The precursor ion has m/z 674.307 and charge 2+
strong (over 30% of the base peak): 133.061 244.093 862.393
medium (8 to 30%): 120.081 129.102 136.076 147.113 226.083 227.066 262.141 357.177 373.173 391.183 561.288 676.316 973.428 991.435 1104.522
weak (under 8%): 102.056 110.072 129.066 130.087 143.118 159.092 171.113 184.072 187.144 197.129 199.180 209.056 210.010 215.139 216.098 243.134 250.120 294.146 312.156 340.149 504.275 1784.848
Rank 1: DQLEWDGIEDK
How sure: high
Other contenders: -
Modified residues: none; Intensity explained: 73%; Bonds covered: 8 of 10; Protein: Uncharacterized ABC transporter ATP-binding protein YfmR (yfmR, O06476); Neutral mass: 1346.599 Da
Annotation: 244.093 [b2]; 862.393 [y7]; 991.435 [y8]; 1104.522 [y9]; 561.288 [y5]; 227.066 [b2-NH3]; 676.316 [y6]; 129.102 [y1-H2O]; 357.177 [b3]; 262.141 [y2]; 391.183 [y3]; 373.173 [y3-H2O]; 147.113 [y1]; 226.083 [b2-H2O]; 973.428 [y8-H2O]; 215.139 [internal-LE-CO]; 216.098 [a2]; 243.134 [internal-LE]; 159.092 [immonium W]; 130.087 [y1-NH3]; 102.056 [immonium E]; 171.113 [internal-GI]; 143.118 [internal-GI-CO]; 340.149 [b3-NH3]

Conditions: The sample analysed here came from Bacillus subtilis subsp. subtilis str. 168. B. subtilis 168 cells crosslinked in cell with DSSO or untreated, lysed, native size-exclusion co-fractionation, trypsin digestion, C18 cleanup; label-free LC-MS/MS on Q Exactive HF with Ultimate 3000, 90 min gradient; MaxQuant peak lists. Sample details: strain: 168. Proteins were subjected to digestion with trypsin.